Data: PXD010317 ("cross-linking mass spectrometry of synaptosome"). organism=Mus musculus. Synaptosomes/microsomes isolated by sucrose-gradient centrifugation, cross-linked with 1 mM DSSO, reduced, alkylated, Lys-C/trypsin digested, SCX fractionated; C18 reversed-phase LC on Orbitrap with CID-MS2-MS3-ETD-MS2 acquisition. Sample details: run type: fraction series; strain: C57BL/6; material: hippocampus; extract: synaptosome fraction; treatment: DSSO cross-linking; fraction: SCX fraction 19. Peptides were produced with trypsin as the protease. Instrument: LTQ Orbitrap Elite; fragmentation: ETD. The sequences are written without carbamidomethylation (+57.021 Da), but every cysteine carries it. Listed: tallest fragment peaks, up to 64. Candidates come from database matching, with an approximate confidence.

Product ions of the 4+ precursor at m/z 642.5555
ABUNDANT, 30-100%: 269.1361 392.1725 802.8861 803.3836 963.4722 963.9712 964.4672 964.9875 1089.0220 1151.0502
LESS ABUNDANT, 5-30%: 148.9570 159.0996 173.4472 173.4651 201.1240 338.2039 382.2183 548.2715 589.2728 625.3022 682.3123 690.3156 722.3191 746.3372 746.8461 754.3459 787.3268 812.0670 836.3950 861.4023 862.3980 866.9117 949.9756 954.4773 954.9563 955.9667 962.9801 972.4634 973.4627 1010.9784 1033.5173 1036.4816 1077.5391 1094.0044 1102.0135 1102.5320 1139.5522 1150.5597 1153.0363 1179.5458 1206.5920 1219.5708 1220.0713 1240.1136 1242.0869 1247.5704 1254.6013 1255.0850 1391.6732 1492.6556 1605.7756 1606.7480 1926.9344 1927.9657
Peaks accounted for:
z3 +TCK 392.1725
z4 +R 548.2715
z7 +EPS 861.4023
z10^2 +NTT 589.2728
z11^2 +W 682.3123
z12^2 +Q 746.3372
z13^2 +L 802.8861
z14^2 +Q 866.9117
z16^2 +NP 972.4634
z17^2 +Q 1036.4816
z18^2 +D 1094.0044
z19^2 +L 1150.5597
c2 +NH 269.1361
c3 +L 382.2183
c5 +DQ 625.3022
c7 +NP 836.3950
c8 +Q 964.4672
c9 +L 1077.5391
c11 +QW 1391.6732
c13 +NT 1606.7480
c17^2 1010.9784
c18^2 +R 1089.0220
c19^2 +T 1139.5522
c20^2 +C 1219.5708
z13+1 1605.7756
z13^2+i 803.3836
z7+i 862.3980
c20^2+i 1220.0713
Interpretation: NHLDQNPQLQWNTTEPSRTCK (99%)
PTMs: only the fixed ones
Chemical formula: C107H167N35O37S
Monoisotopic mass: 2566.1983 Da
Precursor error: -2.1 ppm
Matched intensity: 52%
Protein match: Gamma-aminobutyric acid type B receptor subunit 2 (Gabbr2, Q80T41)
Species: Mus musculus
Measured neutral mass: 2566.193 Da
Order not shown by the fragments: N1-H2, N6-P7, N12-T13, E15-S17